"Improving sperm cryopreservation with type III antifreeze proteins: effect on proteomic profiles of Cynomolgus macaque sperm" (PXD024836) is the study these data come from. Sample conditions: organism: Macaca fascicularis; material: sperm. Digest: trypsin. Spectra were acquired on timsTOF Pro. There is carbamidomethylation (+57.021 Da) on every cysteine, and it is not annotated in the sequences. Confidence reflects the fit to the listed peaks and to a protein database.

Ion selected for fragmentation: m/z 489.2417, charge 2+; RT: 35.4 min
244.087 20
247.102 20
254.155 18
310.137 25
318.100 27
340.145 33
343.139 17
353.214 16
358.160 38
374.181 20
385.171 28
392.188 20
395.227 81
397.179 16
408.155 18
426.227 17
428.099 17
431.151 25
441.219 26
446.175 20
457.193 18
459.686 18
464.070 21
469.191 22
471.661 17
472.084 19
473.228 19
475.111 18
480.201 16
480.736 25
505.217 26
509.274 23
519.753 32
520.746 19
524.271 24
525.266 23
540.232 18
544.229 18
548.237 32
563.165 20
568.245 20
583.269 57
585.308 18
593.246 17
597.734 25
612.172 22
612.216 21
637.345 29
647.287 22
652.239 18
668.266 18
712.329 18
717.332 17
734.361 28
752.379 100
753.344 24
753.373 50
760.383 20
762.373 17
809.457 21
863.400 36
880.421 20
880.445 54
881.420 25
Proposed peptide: PQDLEFTK (90%)
Mods: none; Chemical formula: C44H68N10O15; Calculated monoisotopic mass: 976.4866 Da; Precursor error: -18.1 ppm; Explained intensity: 30%; Bond coverage: 5 of 7; Measured neutral mass: 976.469 Da; Termini: one end was not made by the enzyme; Order not fixed by the main ion series: F6-K8
Peak assignments:
int. DLE 358.160
y3 395.227
prec-NH3++ 480.736
y4 524.271
b5 583.269
y5 637.345
b6-H2O 712.329
y6-H2O 734.361
y6 752.379
y7-NH3 863.400
y7 880.445